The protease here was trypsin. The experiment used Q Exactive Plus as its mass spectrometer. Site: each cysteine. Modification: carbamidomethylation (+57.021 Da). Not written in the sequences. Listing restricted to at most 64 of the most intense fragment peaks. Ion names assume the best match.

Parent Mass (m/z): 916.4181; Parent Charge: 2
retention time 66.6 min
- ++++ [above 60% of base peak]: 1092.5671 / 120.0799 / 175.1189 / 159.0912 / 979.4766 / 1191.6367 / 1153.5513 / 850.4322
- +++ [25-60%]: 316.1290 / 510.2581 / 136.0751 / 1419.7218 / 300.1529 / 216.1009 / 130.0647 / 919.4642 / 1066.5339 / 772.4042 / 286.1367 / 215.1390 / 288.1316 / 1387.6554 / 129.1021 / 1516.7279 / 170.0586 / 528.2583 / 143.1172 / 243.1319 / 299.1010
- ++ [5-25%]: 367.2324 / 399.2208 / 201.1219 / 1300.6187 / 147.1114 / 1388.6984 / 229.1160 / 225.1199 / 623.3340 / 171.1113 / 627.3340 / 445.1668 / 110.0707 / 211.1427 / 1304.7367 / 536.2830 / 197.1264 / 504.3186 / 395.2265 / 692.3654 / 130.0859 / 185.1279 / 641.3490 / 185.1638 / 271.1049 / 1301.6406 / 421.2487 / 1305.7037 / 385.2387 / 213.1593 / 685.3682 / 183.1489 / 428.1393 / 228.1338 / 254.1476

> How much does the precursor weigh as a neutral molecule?
Neutral mass: 1830.822 Da; formula: (m/z − 1.00728) × 2.

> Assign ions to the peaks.
y1 +R at 175.1189 | y3 +FV at 421.2487 | y5 +TY at 685.3682 | y6 +S at 772.4042 | y7 +F at 919.4642 | y8 +F at 1066.5339 | y9 +S at 1153.5513 | y10 +F at 1300.6187 | y11 +S at 1387.6554 | y12 +E at 1516.7279 | b2 +WE at 316.1290 | b3 +E at 445.1668 | a2 at 288.1316 | F immonium at 120.0799 | Y immonium at 136.0751 | W immonium at 159.0912

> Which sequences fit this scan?
WEESFSFFSTYFVR - almost certain, 99%
Another precursor seems to contribute: ELGIDIVIEGTGVFVDR/2 at m/z 916.49, with b2 at 243.1319 | b3 at 300.1529 | y4 at 536.2830 | b6 at 641.3490 | y9 at 979.4766 | y10 at 1092.5671 | y11 at 1191.6367